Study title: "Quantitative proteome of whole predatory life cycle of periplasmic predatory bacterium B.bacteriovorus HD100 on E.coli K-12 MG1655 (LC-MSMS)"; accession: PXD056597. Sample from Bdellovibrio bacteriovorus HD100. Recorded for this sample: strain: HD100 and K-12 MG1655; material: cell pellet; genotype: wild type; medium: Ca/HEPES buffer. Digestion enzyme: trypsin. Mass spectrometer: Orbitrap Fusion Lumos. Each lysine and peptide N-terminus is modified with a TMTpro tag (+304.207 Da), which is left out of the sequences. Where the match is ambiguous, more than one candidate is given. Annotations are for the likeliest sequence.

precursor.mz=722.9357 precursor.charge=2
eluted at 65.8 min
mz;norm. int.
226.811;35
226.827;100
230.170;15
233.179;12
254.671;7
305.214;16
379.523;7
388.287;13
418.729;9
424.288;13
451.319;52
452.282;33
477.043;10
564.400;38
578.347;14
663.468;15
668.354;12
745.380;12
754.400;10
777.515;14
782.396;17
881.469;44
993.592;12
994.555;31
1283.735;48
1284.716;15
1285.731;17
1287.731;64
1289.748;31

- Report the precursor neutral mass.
  The m/z less the proton mass (1.00728), all multiplied by 2, is 1443.857 Da.

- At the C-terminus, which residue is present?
  K = lysine.

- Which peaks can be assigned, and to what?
  y1 +K 451.32, y2 +L 564.40, y3 +V 663.47, y4 +N 777.52, y6 +SE 993.59, b1 +F 452.28, b3 +SE 668.35, b4 +N 782.40, b5 +V 881.47, b6 +L 994.56, a1 424.29, a4 754.40, tag ion 305.21

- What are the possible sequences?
  FSENVLK, very strong